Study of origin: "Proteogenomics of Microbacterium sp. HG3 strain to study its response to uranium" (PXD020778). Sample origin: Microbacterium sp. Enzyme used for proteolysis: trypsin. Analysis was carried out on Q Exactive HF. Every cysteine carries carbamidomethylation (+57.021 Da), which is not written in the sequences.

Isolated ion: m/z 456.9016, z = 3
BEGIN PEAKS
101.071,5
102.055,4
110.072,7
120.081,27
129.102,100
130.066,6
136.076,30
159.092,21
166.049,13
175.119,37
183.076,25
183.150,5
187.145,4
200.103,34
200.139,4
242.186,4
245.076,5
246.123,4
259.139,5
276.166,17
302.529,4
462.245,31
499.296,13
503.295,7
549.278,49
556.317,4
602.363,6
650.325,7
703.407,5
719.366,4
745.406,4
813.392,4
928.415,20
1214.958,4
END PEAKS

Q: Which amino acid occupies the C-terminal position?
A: R (arginine).

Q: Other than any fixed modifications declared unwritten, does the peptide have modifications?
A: No, none to report.

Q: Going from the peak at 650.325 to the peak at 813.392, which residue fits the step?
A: For a gap of 163.067, the match is tyrosine (Y), with residue mass 163.063.

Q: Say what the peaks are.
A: y(1)+ +R (175.119) | y(2)+ +T (276.166) | y(3)+ +W (462.245) | y(4)+ +S (549.278) | y(5)+ +T (650.325) | y(6)+ +Y (813.392) | y(7)+ +D (928.415) | b(2)+ +AQ (200.103) | b(6)+ (719.366) | y(2)-NH3+ (259.139) | b(2)-NH3+ (183.076) | int(LK) (242.186) | imm. Q (101.071) | imm. Y (136.076) | imm. W (159.092)

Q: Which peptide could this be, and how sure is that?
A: AQLKDYTSWTR
ID confidence: 99%

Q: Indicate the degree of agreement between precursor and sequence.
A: The theoretical m/z is 456.9017, which gives an error of -0.3 ppm.

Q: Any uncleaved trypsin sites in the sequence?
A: Number missed: 1, directly after K4.

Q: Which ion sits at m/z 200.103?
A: m/z 200.103 is labelled b(2)+, which refers to the first 2 residues (AQ), charge 1+.